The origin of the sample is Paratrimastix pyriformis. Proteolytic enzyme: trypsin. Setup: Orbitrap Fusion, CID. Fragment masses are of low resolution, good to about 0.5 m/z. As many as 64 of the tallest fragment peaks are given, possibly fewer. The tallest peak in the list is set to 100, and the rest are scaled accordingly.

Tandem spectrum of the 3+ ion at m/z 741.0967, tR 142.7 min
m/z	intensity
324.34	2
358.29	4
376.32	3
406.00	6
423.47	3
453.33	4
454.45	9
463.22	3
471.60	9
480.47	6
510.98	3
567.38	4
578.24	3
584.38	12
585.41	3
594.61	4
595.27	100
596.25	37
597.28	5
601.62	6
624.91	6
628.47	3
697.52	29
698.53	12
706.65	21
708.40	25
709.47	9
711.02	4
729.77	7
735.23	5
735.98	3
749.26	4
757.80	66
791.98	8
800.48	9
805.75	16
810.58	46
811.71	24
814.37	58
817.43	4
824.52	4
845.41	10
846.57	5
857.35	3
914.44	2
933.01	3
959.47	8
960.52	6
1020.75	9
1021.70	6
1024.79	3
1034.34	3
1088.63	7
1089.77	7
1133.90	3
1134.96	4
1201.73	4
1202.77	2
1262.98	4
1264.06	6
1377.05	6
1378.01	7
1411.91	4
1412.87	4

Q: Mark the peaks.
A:
595.27 y_4
757.80 b_11^2+
814.37 b_12^2+
810.58 b_5
596.25 y_4 M+1
697.52 b_4
708.40 y_5
811.71 b_5 M+1
706.65 y_11^2+
805.75 b_12-NH3^2+
584.38 b_3
698.53 b_4 M+1
845.41 y_6
454.45 b_6^2+ or b_2-NH3
471.60 y_11^3+
1020.75 b_7
709.47 y_5 M+1
959.47 y_7
1088.63 y_8
960.52 y_7 M+1
1377.05 b_10
1021.70 b_7 M+1
846.57 y_6 M+1
1262.98 b_9
358.29 b_1
453.33 b_2-H2O
1201.73 y_9
578.24 y_4-NH3
585.41 b_3 M+1
1133.90 b_8
1202.77 y_9 M+1

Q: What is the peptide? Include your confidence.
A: (tmt)-QLILLPLLENHIPYC(cam)R (confident, 99%)

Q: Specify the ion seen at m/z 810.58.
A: m/z 810.58 corresponds to b_5, i.e. the first 5 residues (QLILL), charge 1+.

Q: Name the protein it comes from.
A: threonine--tRNA ligase (PAPYR_30, A0ABQ8UUP6), residues 619 to 634.

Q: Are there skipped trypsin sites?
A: Missed sites: 0.

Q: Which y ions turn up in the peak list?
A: y4, y5, y6, y7, y8, y9 and y11.